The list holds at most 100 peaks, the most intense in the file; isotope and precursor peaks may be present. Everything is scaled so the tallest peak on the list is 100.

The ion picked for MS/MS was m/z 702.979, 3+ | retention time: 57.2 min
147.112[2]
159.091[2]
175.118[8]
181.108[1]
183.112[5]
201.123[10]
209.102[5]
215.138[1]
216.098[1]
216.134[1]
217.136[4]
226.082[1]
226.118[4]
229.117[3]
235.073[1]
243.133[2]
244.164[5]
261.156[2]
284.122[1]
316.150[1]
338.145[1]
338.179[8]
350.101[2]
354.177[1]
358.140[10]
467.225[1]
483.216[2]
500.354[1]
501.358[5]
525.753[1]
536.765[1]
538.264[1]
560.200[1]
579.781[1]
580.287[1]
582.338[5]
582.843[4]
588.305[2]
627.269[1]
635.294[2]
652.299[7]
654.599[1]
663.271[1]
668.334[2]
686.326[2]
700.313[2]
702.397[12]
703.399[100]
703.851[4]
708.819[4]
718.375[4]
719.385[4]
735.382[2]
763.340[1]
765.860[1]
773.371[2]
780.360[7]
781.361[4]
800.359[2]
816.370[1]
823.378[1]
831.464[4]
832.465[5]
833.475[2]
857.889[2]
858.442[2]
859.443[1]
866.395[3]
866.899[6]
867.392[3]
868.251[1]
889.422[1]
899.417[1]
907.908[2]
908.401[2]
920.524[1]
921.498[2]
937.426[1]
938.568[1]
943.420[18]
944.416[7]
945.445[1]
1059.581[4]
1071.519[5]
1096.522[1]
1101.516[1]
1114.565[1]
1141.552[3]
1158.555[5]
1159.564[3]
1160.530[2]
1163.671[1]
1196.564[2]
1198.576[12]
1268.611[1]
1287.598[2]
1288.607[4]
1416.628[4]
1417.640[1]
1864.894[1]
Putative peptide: EVM(+15.99)SDLEESKYQNAEYR
Confidence: 99%
Elemental formula: C88H135N23O35S
Calculated monoisotopic mass: 2105.9212 Da
Matched intensity: 34%
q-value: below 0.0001
Protein: AMP deaminase 2 (MEDL_34808, A0A8S3SWV5)
Position in protein: 496-512
Protein's organism: Mytilus edulis
Residues the ladder does not order: E1-V2, S4-L6
Ions assigned: y1 = 175.118, a2 = 201.123, int LE-CO = 215.138, int SK = 216.134, b2 = 229.117, int M(+15.99)S = 235.073, int LE = 243.133, int SDL = 316.150, y2 = 338.179, int M(+15.99)SD = 350.101, b3-H2O = 358.140, y3 = 467.225, y4 = 538.264, b5-H2O = 560.200, y9++ = 579.781, y9++ M+1 = 580.287, y10-H2O++ = 635.294, y5 = 652.299, y11-NH3++ = 700.313, y11++ = 708.819, y6-NH3 = 763.340, y6 = 780.360, y6 M+1 = 781.361, y14-NH3++ = 857.889, y14++ = 866.395, y14++ M+1 = 866.899, y7 = 943.420, y7 M+1 = 944.416, y8 = 1071.519, y9 = 1158.555, y9 M+1 = 1159.564, y10 = 1287.598, y11 = 1416.628, y11 M+1 = 1417.640

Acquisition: In terms of species, the sample is from Mytilus edulis. Sample details: material: digestive gland mitochondria; extract: phosphoprotein enrichment; treatment: hypoxia-reoxygenation (10 min anoxia, 15 min reoxygenation). The digestion used trypsin. The instrument used was Q Exactive.